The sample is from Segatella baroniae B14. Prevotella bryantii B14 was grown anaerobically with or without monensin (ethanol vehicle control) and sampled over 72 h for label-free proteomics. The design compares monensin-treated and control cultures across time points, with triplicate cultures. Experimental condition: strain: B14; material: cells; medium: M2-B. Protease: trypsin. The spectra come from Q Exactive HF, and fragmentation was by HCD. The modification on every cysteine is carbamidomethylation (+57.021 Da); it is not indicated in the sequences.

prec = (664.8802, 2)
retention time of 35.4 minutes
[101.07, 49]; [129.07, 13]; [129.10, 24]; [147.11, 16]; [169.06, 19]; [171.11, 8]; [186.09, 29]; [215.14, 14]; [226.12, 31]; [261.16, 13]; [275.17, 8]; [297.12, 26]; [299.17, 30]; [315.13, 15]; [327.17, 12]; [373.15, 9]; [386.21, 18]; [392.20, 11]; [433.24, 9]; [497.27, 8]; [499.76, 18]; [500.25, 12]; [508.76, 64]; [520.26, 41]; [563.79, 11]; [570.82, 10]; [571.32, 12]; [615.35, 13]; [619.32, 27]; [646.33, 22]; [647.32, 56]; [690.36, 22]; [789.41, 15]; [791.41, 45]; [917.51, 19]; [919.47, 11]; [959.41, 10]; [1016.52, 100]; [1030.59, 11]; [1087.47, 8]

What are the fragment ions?
147.11  y1
433.24  y4
789.41  y7
917.51  y8
1030.59  y9
615.35  y11++
171.11  b2
299.17  b3
129.10  y1-H2O
570.82  y10-H2O++
571.32  y10-NH3++
101.07  imm Q

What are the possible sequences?
VAQIKNEIANTK 0.99
Probably co-isolated: EGQPQTAVGAMNK (2+), giving y2 261.16, b3 315.13, y3 392.20, y5 520.26, y6 619.32, y7 690.36, y8 791.41, y9 919.47, y10 1016.52